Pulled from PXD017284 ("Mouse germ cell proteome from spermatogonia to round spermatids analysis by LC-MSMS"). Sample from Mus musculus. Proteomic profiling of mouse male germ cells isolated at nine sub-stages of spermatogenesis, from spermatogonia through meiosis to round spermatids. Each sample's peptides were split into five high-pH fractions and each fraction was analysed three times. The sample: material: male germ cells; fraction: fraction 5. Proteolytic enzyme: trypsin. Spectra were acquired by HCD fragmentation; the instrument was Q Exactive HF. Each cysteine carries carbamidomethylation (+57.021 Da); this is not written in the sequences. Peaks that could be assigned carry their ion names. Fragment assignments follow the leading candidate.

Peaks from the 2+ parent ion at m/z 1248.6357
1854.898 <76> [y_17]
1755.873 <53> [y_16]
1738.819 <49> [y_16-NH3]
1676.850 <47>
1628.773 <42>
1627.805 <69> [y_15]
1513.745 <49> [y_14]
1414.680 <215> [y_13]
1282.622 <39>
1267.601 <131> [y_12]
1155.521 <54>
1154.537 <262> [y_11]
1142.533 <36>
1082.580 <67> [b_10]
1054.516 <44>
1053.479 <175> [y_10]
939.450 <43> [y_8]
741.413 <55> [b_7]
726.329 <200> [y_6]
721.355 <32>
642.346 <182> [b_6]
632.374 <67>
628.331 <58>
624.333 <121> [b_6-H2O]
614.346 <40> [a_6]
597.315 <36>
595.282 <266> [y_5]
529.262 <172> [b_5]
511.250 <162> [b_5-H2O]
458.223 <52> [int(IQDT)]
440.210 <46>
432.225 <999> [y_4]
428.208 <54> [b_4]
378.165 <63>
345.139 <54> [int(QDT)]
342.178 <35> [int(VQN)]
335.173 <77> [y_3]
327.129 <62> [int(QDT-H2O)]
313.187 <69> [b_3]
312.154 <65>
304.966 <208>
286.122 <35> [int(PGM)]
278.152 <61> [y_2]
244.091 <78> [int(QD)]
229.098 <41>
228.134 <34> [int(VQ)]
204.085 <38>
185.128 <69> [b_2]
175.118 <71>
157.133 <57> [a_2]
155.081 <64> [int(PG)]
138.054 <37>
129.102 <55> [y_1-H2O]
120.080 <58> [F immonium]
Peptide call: AIQDTLVQNVFLTGGNVMYPGMK (fairly confident, 90%)
Chemical formula: C111H178N28O33S2
Mass error: +0.6 ppm
Matched intensity: 81%
Bond coverage: 18 of 22
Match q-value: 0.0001
Protein: Actin-related protein 5 (Actr5, Q80US4)
Residues: 483-505
Observed mass: 2495.257 Da